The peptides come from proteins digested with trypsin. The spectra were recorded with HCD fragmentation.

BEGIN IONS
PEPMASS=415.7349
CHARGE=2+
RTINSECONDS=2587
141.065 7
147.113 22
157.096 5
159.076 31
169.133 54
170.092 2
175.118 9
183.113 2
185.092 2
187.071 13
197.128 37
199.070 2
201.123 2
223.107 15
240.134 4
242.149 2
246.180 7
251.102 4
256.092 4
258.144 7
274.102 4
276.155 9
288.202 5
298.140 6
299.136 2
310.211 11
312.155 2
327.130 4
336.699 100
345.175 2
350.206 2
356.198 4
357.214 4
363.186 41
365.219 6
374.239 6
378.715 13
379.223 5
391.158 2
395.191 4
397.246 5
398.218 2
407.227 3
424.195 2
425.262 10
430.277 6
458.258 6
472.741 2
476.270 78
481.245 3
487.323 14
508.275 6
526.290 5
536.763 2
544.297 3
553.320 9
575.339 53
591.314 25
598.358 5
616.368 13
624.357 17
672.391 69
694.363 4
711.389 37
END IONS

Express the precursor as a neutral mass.
A neutral mass of 829.455 Da follows from (m/z − 1.00728) × 2.

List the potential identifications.
SAPVISEK, probability 0.99

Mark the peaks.
b2-H2O: 141.065
y1: 147.113
b2: 159.076
internal PV-CO: 169.133
internal IS-H2O: 183.113
internal PV: 197.128
internal IS: 201.123
y2-H2O: 258.144
y2: 276.155
internal PVI: 310.211
y6++: 336.699
y3-H2O: 345.175
y3: 363.186
internal PVIS: 397.246
y4-H2O: 458.258
y4: 476.270
y5: 575.339
y6: 672.391

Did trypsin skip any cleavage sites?
Missed sites: 0.